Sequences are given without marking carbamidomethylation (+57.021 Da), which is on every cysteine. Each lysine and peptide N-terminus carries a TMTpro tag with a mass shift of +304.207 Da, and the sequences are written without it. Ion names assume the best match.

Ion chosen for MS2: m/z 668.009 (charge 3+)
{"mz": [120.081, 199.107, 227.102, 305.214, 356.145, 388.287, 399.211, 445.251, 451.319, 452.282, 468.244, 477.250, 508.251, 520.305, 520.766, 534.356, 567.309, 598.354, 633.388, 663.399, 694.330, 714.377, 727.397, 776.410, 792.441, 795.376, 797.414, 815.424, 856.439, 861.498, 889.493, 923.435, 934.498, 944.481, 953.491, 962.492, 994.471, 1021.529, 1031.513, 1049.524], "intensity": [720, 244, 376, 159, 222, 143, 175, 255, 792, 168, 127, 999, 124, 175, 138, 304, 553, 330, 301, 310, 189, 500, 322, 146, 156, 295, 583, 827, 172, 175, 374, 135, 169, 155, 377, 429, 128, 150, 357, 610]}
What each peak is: y1 at 451.319; y2 at 598.354; y3 at 727.397; y4 at 856.439; y5 at 953.491; y5++ at 477.250; y6++ at 520.766; b1 at 452.282; b2 at 567.309; b3 at 714.377; b4 at 815.424; b5 at 962.492; b6 at 1049.524; y2-CH4SO at 534.356; y3-CH4SO at 663.399; y4-CH4SO at 792.441; y5-CH4SO at 889.493; y5-CH4SO++ at 445.251; y5-H2O++ at 468.244; b4-H2O at 797.414; b5-H2O at 944.481; b6-H2O at 1031.513; a5 at 934.498; a6 at 1021.529; internal PE-CO at 199.107; internal PE at 227.102; internal PEE at 356.145; imm. F at 120.081; whole tag at 305.214
Peptide: FDFTFSPEEM(+15.99)K [0.99]
Mods: oxidation on M10 | Calculated monoisotopic mass: 2001.0051 Da | Explained intensity: 85% | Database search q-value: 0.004 | Protein's organism: Homo sapiens

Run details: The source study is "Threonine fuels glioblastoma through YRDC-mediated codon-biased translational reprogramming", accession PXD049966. Derived from Homo sapiens. Conditions of this sample: strain: GSC456; material: glioblastoma stem cells; health: glioblastoma; fraction: 04. Proteolysis was carried out with trypsin. Instrument: Orbitrap Fusion Lumos, HCD.